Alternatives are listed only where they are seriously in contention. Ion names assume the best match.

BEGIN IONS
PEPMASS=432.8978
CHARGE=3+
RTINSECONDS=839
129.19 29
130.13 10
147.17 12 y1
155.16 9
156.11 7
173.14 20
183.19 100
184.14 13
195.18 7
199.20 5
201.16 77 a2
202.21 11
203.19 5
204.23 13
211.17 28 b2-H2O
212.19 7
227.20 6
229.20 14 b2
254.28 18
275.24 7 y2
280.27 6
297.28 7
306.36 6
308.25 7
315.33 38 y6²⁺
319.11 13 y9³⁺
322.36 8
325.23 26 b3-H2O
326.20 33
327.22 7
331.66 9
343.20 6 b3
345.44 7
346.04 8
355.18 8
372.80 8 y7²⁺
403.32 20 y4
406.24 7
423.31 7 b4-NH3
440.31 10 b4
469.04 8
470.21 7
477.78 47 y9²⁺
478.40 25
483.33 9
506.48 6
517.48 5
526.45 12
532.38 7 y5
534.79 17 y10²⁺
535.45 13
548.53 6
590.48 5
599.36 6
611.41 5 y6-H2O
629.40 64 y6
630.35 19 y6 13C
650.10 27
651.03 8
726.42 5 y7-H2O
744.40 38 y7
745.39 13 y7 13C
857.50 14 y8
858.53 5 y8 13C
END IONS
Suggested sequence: EVNPIDPEGAKK (firm)
Mods: none
Molecular formula: C56H93N15O20
Theoretical neutral mass: 1295.6721 Da
Bond coverage: 9 of 11
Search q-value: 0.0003
Neutral mass: 1295.672 Da
Residues whose order the peaks leave open: E1-V2, G9-A10

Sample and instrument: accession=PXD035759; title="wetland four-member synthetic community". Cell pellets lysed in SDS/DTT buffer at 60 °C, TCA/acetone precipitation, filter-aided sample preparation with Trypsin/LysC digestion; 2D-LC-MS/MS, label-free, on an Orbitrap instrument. Recorded for this sample: organism: Ruminiclostridium cellulolyticum + Desulfovibrio vulgaris + Methanospirillum hungatei + Methanosaeta concilii; strain: H10 + Hildenborough + JF-1 + GP6; material: cells (quad-culture cell pellet); medium: modified VM medium with 10 g/L cellulose. Protease for the digest: trypsin. The peptide ions were fragmented by HCD; the mass spectrometer was LTQ Orbitrap Elite. The fragment scans are low resolution (about ±0.5 m/z).